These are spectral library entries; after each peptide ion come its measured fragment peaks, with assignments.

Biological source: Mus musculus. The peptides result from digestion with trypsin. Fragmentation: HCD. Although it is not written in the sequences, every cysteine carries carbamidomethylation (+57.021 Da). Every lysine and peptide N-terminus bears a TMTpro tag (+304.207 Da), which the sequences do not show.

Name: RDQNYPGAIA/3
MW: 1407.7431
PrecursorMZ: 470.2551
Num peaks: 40
136.0757 5 immonium Y
155.0815 3 int. PG
157.1336 1
203.1391 8 y2
226.1187 3 int. PGA
409.7259 5 b4^2
477.2605 8
491.2578 17 b5^2
539.7842 4 b6^2
554.2975 5
559.7820 1 b7-NH3^2
567.7955 4
568.2935 91 b7^2
576.3427 2 b2
589.3143 2
589.8147 62
595.3010 1 b8-NH3^2
603.3129 3
603.8116 100 b8^2
646.3578 3
660.3553 5 b9^2
666.3564 1
723.3784 4
801.4183 2 b4-NH3
953.5145 2 a5
964.4818 2 b5-NH3
975.4464 1
981.5142 3 b5
1017.4899 1
1018.4869 2
1021.4987 1
1023.5045 2
1045.4839 2
1046.4824 3
1049.4944 2
1050.4952 2
1051.5009 3
1135.5822 3 b7
1178.6244 2 a8
1206.6187 5 b8
Chance of being right: 99%